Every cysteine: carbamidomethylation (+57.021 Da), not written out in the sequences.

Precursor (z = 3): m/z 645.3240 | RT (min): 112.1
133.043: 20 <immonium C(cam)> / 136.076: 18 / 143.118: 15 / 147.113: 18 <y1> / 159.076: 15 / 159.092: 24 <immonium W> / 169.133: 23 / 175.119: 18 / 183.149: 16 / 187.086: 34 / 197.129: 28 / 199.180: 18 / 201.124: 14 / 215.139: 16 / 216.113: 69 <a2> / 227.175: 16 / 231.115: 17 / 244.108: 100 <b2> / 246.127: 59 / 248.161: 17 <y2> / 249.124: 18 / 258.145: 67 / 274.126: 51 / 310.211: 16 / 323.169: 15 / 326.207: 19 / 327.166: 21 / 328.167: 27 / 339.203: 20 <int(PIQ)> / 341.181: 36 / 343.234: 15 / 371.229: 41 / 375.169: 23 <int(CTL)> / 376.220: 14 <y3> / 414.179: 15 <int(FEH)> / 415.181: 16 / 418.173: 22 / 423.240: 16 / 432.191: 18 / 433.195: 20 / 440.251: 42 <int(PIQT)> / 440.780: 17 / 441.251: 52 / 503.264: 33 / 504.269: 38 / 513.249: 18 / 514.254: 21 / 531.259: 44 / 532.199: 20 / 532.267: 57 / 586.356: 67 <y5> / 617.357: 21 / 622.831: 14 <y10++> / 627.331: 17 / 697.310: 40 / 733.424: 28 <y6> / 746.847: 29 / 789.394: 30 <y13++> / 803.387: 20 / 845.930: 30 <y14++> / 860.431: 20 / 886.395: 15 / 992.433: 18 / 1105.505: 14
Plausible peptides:
* GWLGFEHCTLFPIQTK | secure
Modifications: only the fixed ones | Chemical formula: C91H132N22O23S | Theoretical neutral mass: 1932.9556 Da | Matched intensity: 30% | Bonds covered: 8 of 15 | Protein's organism: Nematostella vectensis | Measured neutral mass: 1932.950 Da

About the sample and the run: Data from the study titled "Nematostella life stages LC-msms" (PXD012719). Taxonomy: Nematostella vectensis. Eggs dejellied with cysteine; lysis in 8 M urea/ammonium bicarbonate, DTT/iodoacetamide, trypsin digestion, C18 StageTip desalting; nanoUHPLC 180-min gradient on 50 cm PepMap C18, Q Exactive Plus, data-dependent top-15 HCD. Proteolytic enzyme: trypsin. Fragmentation was done with HCD.